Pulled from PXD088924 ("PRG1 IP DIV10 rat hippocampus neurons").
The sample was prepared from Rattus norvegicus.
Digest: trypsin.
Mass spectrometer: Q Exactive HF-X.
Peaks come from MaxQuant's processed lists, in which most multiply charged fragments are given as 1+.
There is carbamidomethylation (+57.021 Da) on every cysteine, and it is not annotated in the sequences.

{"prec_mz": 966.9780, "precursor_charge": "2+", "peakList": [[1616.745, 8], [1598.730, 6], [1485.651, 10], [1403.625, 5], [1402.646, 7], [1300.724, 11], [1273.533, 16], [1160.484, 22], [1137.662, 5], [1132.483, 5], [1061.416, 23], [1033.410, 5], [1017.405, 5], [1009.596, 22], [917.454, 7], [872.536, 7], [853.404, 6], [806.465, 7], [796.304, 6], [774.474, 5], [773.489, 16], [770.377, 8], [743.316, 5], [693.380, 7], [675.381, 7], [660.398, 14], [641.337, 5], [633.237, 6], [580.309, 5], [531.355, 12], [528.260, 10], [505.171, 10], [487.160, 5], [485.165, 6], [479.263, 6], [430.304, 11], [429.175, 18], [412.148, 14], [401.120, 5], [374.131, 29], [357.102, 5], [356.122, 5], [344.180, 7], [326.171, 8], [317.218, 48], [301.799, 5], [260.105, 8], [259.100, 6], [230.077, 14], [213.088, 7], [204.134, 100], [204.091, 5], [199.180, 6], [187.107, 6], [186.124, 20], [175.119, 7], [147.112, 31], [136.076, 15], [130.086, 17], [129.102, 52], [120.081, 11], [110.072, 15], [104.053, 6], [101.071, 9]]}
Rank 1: GSNDMQYQHVIETLIGK (99%)
Mods: none
Molecular formula: C83H133N23O28S
Theoretical neutral mass: 1931.9411 Da
Precursor error: +0.2 ppm
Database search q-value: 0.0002
From protein: T-complex protein 1 subunit epsilon (Cct5, Q68FQ0)
Taxon: Rattus norvegicus
Residues whose order the peaks leave open: G1-N3
Fragment matches: 101.071 immonium Q, 104.053 immonium M, 110.072 immonium H, 129.102 y1-H2O+, 130.086 y1-NH3+, 136.076 immonium Y, 147.112 y1+, 186.124 y2-H2O+, 187.107 y2-NH3+, 204.134 y2+, 230.077 internal ND, 259.100 b3+, 260.105 internal MQ, 317.218 y3+, 326.171 internal IET-H2O, 344.180 internal IET, 356.122 b4-H2O+, 357.102 b4-NH3+, 374.131 b4+, 430.304 y4+, 479.263 internal HVIE, 487.160 b5-H2O+, 505.171 b5+, 528.260 internal YQHV, 531.355 y5+, 633.237 b6+, 660.398 y6+, 743.316 b13-H2O++, 773.489 y7+, 796.304 b7+, 872.536 y8+, 1009.596 y9+, 1033.410 a9+, 1061.416 b9+, 1132.483 a10+, 1137.662 y10+, 1160.484 b10+, 1300.724 y11+, 1485.651 b13-H2O+, 1598.730 b14-H2O+, 1616.745 b14+